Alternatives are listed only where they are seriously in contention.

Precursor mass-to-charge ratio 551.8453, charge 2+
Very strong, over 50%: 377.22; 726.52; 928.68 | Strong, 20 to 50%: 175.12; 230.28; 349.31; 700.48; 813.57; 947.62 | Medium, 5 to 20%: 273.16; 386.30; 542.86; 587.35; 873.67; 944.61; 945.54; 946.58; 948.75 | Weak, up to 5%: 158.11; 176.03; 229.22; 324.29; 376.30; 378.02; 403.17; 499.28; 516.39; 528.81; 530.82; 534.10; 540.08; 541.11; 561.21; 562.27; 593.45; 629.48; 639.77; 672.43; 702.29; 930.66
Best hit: [+229.1629]-FPLLLDR
Confidence: 99%
Close rivals: nothing close
Modified residues: a TMT 6/10/11-plex tag on the N-terminus
Molecular formula: C50[13C]4H88N11[15N]O12
Theoretical neutral mass: 1101.6749 Da
Explained intensity: 73%
Protein match: HCaRG protein (PAPYR_11844, A0ABQ8U8F7)
Protein positions: 28-34
Residues whose order the peaks leave open: none
Fragment annotation:
y1: 175.12
y3: 403.17
y4: 516.39
y5: 629.48
y6: 726.52
b1: 377.22
b3: 587.35
b4: 700.48
b5: 813.57
b6: 928.68
y1-NH3: 158.11
y2-NH3: 273.16
y3-NH3: 386.30
y4-NH3: 499.28
a1: 349.31
a4: 672.43
precursor-H2O^2+: 542.86

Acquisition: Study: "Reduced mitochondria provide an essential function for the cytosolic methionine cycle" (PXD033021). The biological material was derived from Paratrimastix pyriformis. Experimental condition: material: cells; tmt channels: differential centrifugation subcellular fractions (LOPIT). Protein digestion was performed with trypsin. These are CID spectra acquired on Orbitrap Fusion. Fragment tolerance: 0.5 m/z.